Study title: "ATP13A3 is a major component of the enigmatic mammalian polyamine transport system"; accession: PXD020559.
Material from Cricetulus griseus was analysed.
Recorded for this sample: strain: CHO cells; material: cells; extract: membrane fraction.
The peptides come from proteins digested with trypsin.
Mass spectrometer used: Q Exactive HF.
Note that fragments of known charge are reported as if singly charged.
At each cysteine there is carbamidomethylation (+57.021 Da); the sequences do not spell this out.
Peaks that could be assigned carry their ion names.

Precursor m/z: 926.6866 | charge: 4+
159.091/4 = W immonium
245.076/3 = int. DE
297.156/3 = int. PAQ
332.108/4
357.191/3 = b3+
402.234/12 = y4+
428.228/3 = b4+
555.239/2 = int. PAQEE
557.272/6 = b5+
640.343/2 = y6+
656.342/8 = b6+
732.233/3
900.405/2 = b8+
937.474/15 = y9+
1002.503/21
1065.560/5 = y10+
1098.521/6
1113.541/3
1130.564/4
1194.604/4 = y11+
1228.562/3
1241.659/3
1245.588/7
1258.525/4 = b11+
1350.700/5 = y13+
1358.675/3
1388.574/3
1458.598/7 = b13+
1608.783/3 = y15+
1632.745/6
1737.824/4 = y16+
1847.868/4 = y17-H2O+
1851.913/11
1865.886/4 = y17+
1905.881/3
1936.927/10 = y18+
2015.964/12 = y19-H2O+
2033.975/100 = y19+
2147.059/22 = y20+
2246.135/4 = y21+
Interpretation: VAWAEVDENEDEAVIPAQEEEGVEKPAETHPTGK
Probability: 99%
Could also be: none
Mods: none
Molecular formula: C159H243N41O61
Error: -0.0 ppm
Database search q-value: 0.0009
Measured neutral mass: 3702.717 Da
Residues the ladder does not order: V1-W3, D7-E8, N9-D11, E12-A13, G22-V23, P26-E28, T29-H30, P31-K34